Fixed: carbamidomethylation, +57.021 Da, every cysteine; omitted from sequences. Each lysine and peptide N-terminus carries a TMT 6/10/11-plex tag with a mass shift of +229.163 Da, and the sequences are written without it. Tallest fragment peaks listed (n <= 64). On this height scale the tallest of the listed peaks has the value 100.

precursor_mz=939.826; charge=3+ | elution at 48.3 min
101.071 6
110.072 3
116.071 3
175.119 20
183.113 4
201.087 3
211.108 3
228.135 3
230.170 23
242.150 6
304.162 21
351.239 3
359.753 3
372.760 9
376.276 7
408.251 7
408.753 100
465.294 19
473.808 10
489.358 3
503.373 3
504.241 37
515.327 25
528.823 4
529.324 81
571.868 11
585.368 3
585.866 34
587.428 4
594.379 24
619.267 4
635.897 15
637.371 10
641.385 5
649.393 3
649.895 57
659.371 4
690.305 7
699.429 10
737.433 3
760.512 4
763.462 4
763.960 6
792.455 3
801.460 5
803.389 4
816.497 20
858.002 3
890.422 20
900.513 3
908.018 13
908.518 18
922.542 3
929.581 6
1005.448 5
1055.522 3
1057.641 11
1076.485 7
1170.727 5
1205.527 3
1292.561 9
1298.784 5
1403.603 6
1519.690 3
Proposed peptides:
- KNDLQLQVQSEADSLADAEER (confidence 99%)
Mods: only the fixed ones; Elemental formula: C112[13C]8H199N31[15N]2O44; Calculated monoisotopic mass: 2816.4558 Da; Matched intensity: 72%; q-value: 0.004; Cleavage: one end was not made by the enzyme; Order not shown by the fragments: A18-E19
Ions assigned: 408.75 [b3²⁺]; 529.32 [b5²⁺]; 649.90 [b7²⁺]; 504.24 [y4]; 585.87 [b6²⁺]; 230.17 [intact tag]; 304.16 [y2]; 816.50 [b3]; 890.42 [y8]; 175.12 [y1]; 465.29 [b4²⁺]; 1057.64 [b5]; 699.43 [b8²⁺]; 1292.56 [y12]; 690.31 [y6]; 1076.49 [y10]; 101.07 [Q immonium]; 242.15 [LQ internal]; 1403.60 [y13-NH3]; 929.58 [b4]; 763.96 [b9²⁺ 13C]; 1005.45 [y9]; 641.39 [b7-NH3²⁺]; 1170.73 [b6]; 1298.78 [b7]; 619.27 [y5]; 763.46 [b9²⁺]; 803.39 [y7]; 587.43 [b1]; 1519.69 [y14]; 228.14 [QV internal]; 1205.53 [y11]; 201.09 [EA internal]; 351.24 [b2²⁺]

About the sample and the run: The sample was prepared from Mus musculus. Proteolytic enzyme: trypsin. Instrument: Q Exactive, HCD.